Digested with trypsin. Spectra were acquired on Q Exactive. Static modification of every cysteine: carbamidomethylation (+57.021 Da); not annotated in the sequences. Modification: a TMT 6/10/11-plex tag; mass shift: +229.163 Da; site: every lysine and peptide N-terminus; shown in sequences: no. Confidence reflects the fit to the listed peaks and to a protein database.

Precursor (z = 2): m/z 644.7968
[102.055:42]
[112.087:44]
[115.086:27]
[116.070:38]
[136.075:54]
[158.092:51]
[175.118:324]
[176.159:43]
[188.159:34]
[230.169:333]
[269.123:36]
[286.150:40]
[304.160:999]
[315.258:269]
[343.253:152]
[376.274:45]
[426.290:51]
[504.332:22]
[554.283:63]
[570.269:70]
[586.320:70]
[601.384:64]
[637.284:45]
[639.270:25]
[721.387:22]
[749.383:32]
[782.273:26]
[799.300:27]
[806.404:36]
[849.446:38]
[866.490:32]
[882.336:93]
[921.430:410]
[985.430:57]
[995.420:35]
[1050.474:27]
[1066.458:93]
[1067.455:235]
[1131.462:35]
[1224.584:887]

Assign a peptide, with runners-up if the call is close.
IM(+15.99)CYGDER (prob. 99%)

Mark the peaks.
* 304.160 = y2+
* 921.430 = b6-CH4SO+
* 230.169 = cleaved tag
* 175.118 = y1+
* 315.258 = a1+
* 343.253 = b1+
* 882.336 = y7-CH4SO+
* 586.320 = b3-CH4SO+
* 985.430 = b6+
* 136.075 = imm Y
* 158.092 = y1-NH3+
* 426.290 = b2-CH4SO+
* 112.087 = imm R-NH3
* 102.055 = imm E
* 286.150 = y2-H2O+
* 806.404 = b5-CH4SO+
* 749.383 = b4-CH4SO+
* 1050.474 = b7-CH4SO+
* 799.300 = y6+
* 782.273 = y6-NH3+
* 639.270 = y5+

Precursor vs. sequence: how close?
Referenced to the computed m/z of 644.7968, the error is 0.0 ppm.

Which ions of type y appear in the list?
y1, y2, y5 and y6.

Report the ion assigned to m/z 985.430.
m/z 985.430 represents b6+, namely the first 6 residues (IMCYGD), charge 1+.

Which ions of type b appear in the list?
b1 and b6.